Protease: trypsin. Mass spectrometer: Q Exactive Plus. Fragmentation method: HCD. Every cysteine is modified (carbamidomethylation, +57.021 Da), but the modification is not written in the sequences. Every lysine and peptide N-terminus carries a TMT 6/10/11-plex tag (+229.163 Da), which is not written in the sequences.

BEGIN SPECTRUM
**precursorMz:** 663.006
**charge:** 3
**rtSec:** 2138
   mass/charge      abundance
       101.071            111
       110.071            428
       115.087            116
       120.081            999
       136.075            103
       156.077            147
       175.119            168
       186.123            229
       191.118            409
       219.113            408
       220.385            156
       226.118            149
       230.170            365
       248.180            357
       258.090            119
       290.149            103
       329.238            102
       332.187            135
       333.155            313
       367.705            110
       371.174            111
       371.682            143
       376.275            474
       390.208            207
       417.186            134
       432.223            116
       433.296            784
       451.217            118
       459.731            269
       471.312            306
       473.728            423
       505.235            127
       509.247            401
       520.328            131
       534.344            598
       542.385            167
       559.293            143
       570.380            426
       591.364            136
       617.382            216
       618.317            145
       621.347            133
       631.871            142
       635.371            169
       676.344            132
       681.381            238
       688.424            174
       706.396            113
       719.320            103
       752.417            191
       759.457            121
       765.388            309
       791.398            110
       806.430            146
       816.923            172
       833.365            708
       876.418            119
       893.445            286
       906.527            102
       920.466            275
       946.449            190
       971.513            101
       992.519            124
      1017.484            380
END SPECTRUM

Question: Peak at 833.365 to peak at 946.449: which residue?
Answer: A gap of 113.084 fits leucine or isoleucine (L/I), residue mass 113.084.

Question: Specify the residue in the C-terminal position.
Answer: K, lysine.

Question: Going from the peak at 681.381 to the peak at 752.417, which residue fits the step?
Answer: The peaks are 71.036 apart, matching alanine (A) with residue mass 71.037.

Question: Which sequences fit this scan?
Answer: VDDCNIAFAAM(ox)TGK, secure, 99%

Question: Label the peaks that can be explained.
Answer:
* 120.081 = imm. F
* 230.170 = intact tag
* 290.149 = internal AFA
* 329.238 = b1
* 332.187 = y4-H2O 2+
* 367.705 = y5-H2O 2+
* 376.275 = y1
* 433.296 = y2
* 534.344 = y3
* 559.293 = b3
* 617.382 = y4-CH4SO
* 681.381 = y4
* 719.320 = b4
* 752.417 = y5
* 759.457 = y6-CH4SO
* 806.430 = y6-NH3
* 833.365 = b5
* 906.527 = y7-CH4SO
* 946.449 = b6
* 1017.484 = b7

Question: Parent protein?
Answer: histidine kinase (E8L03_18390, A0ABX6NKW9), residues 103 to 116 (not unique: other genes encoding it, 1).

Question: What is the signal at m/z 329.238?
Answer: That peak, m/z 329.238, is b1: the first residue (V), charge 1+.

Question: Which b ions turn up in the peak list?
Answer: b1, b3, b4, b5, b6 and b7.

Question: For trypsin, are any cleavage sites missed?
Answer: Zero.